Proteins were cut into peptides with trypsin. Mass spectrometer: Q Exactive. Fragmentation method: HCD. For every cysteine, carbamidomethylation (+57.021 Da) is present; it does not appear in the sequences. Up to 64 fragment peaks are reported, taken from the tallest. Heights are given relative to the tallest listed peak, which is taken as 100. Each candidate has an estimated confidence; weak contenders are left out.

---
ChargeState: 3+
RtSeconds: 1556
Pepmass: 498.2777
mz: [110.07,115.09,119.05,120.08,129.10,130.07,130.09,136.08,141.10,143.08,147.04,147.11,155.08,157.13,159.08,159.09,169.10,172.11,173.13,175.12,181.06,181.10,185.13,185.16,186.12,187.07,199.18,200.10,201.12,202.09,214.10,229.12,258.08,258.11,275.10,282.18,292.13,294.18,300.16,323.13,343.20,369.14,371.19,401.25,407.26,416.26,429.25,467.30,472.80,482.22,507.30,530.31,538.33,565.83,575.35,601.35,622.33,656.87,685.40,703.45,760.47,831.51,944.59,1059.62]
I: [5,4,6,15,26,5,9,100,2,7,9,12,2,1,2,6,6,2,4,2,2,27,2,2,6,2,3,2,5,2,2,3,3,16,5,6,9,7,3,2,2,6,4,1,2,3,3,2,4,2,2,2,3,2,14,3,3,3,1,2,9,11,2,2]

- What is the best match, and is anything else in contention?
  YQAADLAGKPALFK
Match probability: 0.99
Alternatives: none close

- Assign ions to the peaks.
  115.09 -> internal-AA-CO, 120.08 -> imm F, 129.10 -> y(1)-H2O, 130.09 -> y(1)-NH3, 136.08 -> imm Y, 141.10 -> internal-PA-CO, 143.08 -> internal-AA, 147.11 -> y(1), 157.13 -> internal-LA-CO, 159.08 -> internal-AD-CO, 169.10 -> internal-PA, 172.11 -> internal-QA-CO, 185.13 -> internal-LA, 186.12 -> internal-GK, 187.07 -> internal-AD, 200.10 -> internal-QA, 201.12 -> internal-DL-CO, 229.12 -> internal-DL, 258.11 -> internal-AAD, 275.10 -> b(2)-NH3, 282.18 -> internal-PAL, 292.13 -> b(2), 294.18 -> y(2), 300.16 -> internal-ADL, 371.19 -> internal-AADL, 407.26 -> y(3), 416.26 -> y(8)++, 429.25 -> internal-PALF, 472.80 -> y(9)++, 530.31 -> y(10)++, 565.83 -> y(11)++, 575.35 -> y(5), 601.35 -> y(12)++, 656.87 -> y(13)-NH3++, 703.45 -> y(6), 760.47 -> y(7), 831.51 -> y(8), 944.59 -> y(9), 1059.62 -> y(10)

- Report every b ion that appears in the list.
  b2.

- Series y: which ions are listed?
  y1, y2, y3, y5, y6, y7, y8, y9, y10, y11 and y12.

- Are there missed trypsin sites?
  There are none.